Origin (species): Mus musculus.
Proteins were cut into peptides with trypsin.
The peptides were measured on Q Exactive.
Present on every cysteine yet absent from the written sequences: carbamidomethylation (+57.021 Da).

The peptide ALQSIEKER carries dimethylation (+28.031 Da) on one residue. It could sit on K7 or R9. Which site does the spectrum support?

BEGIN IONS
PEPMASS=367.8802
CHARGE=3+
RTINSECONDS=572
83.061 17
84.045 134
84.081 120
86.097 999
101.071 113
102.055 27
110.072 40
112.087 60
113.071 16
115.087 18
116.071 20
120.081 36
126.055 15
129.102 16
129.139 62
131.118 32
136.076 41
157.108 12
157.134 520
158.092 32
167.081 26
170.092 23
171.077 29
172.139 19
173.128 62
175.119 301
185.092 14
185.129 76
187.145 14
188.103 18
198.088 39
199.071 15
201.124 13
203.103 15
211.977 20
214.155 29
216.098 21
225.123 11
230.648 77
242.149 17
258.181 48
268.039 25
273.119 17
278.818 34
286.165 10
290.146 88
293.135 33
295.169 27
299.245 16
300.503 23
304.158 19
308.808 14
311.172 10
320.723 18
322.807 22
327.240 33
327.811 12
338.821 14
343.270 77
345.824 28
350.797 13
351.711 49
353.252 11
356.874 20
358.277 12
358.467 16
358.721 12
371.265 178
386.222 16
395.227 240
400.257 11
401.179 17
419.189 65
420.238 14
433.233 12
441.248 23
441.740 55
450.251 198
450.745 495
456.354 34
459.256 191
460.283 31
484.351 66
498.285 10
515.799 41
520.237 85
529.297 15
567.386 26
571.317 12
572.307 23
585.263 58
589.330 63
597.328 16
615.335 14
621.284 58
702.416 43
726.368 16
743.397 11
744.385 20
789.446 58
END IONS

There is a fit between y1 at 175.119 and y2 at 304.158 and K7, and none between y1 at 175.119 and y2 at 304.158 and R9. Modified at K7: ALQSIEK(me2)ER.

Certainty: 0.90
Matched peaks: immonium L/I at 86.097, a2 at 157.134, y7-NH3++ at 450.745, y1 at 175.119, y6++ at 395.227, y7-H2O++ at 450.251, y7++ at 459.256, immonium E-H2O at 84.045, immonium Q at 101.071, y3++ at 230.648, b2 at 185.129, y4 at 589.330, internal SI-CO at 173.128, immonium R-NH3 at 112.087, y6 at 789.446, y5++ at 351.711, y5 at 702.416, y8++ at 515.799, internal QS-H2O at 198.088, y1-NH3 at 158.092, y3 at 460.283, internal LQ-CO at 214.155, y4++ at 295.169, immonium E at 102.055, y4-NH3 at 572.307, internal QS at 216.098, y2 at 304.158, internal QS-CO at 188.103, internal LQ at 242.149, y6-H2O++ at 386.222, internal SI at 201.124, y4-H2O at 571.317, y1-H2O at 157.108, y4-H2O++ at 286.165